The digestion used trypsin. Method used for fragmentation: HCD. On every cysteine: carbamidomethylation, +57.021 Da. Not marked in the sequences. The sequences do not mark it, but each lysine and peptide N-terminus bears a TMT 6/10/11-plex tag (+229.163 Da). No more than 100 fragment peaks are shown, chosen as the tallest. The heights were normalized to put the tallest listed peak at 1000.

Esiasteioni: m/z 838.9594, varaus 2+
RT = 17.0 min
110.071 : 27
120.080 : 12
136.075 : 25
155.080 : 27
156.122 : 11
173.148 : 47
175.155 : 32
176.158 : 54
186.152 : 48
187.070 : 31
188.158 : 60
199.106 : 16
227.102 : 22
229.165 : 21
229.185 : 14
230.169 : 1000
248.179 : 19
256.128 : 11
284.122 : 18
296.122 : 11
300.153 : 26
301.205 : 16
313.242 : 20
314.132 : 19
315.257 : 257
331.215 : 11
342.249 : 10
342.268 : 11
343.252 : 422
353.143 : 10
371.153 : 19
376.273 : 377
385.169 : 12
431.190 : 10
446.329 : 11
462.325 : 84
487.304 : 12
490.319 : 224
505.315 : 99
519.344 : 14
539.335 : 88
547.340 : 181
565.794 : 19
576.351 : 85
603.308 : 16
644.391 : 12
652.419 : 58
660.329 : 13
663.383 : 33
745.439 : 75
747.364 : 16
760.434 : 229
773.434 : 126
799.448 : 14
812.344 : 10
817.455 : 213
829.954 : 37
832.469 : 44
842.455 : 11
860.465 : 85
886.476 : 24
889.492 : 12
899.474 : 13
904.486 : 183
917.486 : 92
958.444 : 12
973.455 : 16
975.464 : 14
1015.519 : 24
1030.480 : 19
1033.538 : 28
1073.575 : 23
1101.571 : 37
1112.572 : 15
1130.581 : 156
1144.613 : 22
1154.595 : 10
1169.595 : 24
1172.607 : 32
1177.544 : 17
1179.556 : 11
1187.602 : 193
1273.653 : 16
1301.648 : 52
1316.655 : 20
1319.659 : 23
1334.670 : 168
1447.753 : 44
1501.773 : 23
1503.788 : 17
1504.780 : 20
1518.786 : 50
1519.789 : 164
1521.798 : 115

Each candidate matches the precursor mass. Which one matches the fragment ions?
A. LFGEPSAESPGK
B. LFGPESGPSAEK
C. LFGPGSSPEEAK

(B)
How many b and y ions match? 13 for A, 22 for B and 14 for C.

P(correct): 0.99
Annotated peaks:
ion	m/z
F immonium	120.080
internal GP	155.080
internal PE-CO	199.106
internal PE	227.102
cleaved tag	230.169
internal PSA	256.128
internal GPE	284.122
internal PES-H2O	296.122
internal PES	314.132
a1	315.257
b1	343.252
internal GPES	371.153
y1	376.273
internal PSAE	385.169
internal FGPE	431.190
a2	462.325
y2-H2O	487.304
b2	490.319
y2	505.315
a3	519.344
b3	547.340
y9++	565.794
y3	576.351
b4	644.391
y4	663.383
a5	745.439
y5	760.434
b5	773.434
y6-H2O	799.448
y6	817.455
precursor-H2O++	829.954
a6	832.469
b6-H2O	842.455
b6	860.465
y7-H2O	886.476
a7	889.492
b7-H2O	899.474
y7	904.486
b7	917.486
y8-H2O	1015.519
y8	1033.538
a9	1073.575
b9	1101.571
y9-H2O	1112.572
y9	1130.581
a10	1144.613
b10-H2O	1154.595
y10-H2O	1169.595
b10	1172.607
y10	1187.602
a11	1273.653
b11	1301.648
y11-H2O	1316.655
y11	1334.670